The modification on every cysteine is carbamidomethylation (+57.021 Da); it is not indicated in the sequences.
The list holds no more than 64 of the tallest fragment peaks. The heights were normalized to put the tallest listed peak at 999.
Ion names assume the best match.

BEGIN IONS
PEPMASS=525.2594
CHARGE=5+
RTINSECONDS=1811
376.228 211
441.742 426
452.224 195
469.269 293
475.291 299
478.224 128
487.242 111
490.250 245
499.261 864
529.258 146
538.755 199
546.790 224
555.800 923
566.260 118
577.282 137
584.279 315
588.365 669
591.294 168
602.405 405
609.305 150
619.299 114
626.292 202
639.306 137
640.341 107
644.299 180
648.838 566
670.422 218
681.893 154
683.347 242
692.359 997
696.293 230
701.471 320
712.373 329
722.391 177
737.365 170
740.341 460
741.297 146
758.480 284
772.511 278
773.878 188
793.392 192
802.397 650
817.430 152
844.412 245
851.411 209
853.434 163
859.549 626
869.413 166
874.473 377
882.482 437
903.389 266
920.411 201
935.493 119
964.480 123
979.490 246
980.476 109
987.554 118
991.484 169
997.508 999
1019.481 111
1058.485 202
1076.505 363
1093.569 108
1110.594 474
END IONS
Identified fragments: 441.742 [y8++], 452.224 [y4-NH3], 490.250 [y9-H2O++], 499.261 [y9++], 538.755 [b10++], 546.790 [y10-H2O++], 555.800 [y10++], 584.279 [y5], 644.299 [b5-NH3], 648.838 [y11++], 683.347 [y12-H2O++], 692.359 [y12++], 712.373 [y6], 793.392 [y14-H2O++], 802.397 [y14++], 882.482 [y8], 903.389 [b8-NH3], 920.411 [b8], 979.490 [y9-H2O], 980.476 [y9-NH3], 991.484 [a9], 997.508 [y9], 1019.481 [b9], 1058.485 [b10-H2O], 1076.505 [b10], 1093.569 [y10-NH3], 1110.594 [y10]
Call: QKEQFSDGVGYSWIDGLKDHANK [high, 90%]
Theoretical neutral mass: 2621.2510 Da | Mass error: +3.7 ppm | Intensity explained: 55% | Bonds covered: 10 of 22 | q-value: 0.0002 | Measured neutral mass: 2621.261 Da

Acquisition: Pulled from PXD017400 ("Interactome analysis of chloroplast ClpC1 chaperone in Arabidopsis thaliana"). This sample is of Arabidopsis thaliana origin. Sample conditions: material: rosette leaf, StrepTactin affinity eluate. Proteins were subjected to digestion with trypsin. The peptides were measured on Q Exactive.